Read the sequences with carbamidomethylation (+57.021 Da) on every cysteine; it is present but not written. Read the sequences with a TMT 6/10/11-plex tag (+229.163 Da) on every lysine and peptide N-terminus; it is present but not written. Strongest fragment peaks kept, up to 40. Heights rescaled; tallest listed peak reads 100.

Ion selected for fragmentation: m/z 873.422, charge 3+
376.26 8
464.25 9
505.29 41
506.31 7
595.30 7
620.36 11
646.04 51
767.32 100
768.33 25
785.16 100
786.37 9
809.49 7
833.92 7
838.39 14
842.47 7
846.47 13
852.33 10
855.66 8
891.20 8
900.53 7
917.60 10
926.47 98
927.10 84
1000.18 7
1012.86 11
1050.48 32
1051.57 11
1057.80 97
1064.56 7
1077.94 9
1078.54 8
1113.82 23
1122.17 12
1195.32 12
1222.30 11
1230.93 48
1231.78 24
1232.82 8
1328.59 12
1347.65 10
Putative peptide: YAMGDAPDYDRSQWLN[Deamidated]EK
Probability correct: 98%
Molecular formula: C110[13C]8H174N26[15N]2O37S
Matched intensity: 72%
Bonds covered: 11 of 17
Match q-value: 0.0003
Order not shown by the fragments: G4-D5, Y9-D10, R11-L15
Peak annotations: y1 +K at 376.26 | y2 +E at 505.29 | y3 +N[Deamidated] at 620.36 | y8 2+ at 646.04 | y10 2+ +YD at 785.16 | y11 2+ +D at 842.47 | y12 2+ +P at 891.20 | y13 2+ +A at 926.47 | y15 2+ +GD at 1012.86 | y16 2+ +M at 1077.94 | y17 2+ +A at 1113.82 | b2 +YA at 464.25 | b3 +M at 595.30 | b5 +GD at 767.32 | b6 +A at 838.39 | b8 +PD at 1050.48 | b10 +YD at 1328.59 | b15 2+ at 1000.18 | b16 2+ +N[Deamidated] at 1057.80 | b17 2+ +E at 1122.17 | y13-H2O 2+ at 917.60 | y2 iso1 at 506.31 | b5 iso1 at 768.33 | b8 iso1 at 1051.57

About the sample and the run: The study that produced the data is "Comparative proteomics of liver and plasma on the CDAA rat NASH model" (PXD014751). Derived from Rattus norvegicus. The sample: strain: Han Wistar (RjHan:WI); time: 12 weeks on diet; diet: CDAA and CSAA animals mixed in one TMT plex. The digesting enzyme was trypsin. Precursors were fragmented using CID; instrument: Orbitrap Fusion Lumos. Low-resolution MS/MS; allow 0.5 m/z on fragment masses.